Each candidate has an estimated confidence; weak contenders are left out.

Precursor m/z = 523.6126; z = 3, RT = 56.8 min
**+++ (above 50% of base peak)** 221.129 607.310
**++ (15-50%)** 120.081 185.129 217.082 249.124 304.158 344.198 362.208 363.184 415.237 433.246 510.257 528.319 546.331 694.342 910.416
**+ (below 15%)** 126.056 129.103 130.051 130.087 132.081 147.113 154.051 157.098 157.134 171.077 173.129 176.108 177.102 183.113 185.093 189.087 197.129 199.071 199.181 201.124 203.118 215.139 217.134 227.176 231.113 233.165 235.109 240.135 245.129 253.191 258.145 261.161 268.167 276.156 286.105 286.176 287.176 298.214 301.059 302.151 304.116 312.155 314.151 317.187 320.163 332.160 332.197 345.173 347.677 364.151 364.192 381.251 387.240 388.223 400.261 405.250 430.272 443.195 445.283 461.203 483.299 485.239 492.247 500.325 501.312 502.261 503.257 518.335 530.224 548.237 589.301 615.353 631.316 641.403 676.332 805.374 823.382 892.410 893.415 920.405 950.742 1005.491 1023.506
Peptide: TFLAILSESPFSEK, 99%
Modifications: none; Chemical formula: C73H113N15O23; Explained intensity: 81%; Bonds covered: 11 of 13; Precursor neutral mass: 1567.816 Da
Fragment matches: 120.081 (imm F); 129.103 (y1-18); 130.087 (y1-17); 147.113 (y1); 157.098 (int SP-28); 157.134 (int LA-28); 173.129 (int LS-28); 183.113 (int LS-18); 185.093 (int SP); 185.129 (int LA); 189.087 (int SE-28); 199.071 (int SE-18); 199.181 (int IL-28); 201.124 (int LS); 217.082 (int SE); 217.134 (int PF-28); 221.129 (a2); 227.176 (int IL); 231.113 (b2-18); 233.165 (int FL-28); 235.109 (int FS); 245.129 (int PF); 249.124 (b2); 258.145 (y2-18); 261.161 (int FL); 276.156 (y2); 286.105 (int SES-18); 298.214 (int LAI); 304.116 (int SES); 304.158 (y5(2+)); 314.151 (int SPF-18); 332.160 (int SPF); 332.197 (int FLA); 344.198 (b3-18); 347.677 (y6(2+)); 362.208 (b3); 364.151 (int FSE); 405.250 (a4); 415.237 (b4-18); 433.246 (b4); 445.283 (int FLAI); 461.203 (int ESPF); 492.247 (y4-18); 510.257 (y4); 518.335 (a5); 528.319 (b5-18); 546.331 (b5); 589.301 (y5-18); 607.310 (y5); 641.403 (b6-18); 676.332 (y6-18); 694.342 (y6); 805.374 (y7-18); 823.382 (y7); 892.410 (y8-18); 893.415 (y8-18 isotope); 910.416 (y8); 1005.491 (y9-18); 1023.506 (y9)

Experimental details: The sample analysed here came from Homo sapiens. Proteins were subjected to digestion with trypsin. Which fragmentation method? HCD.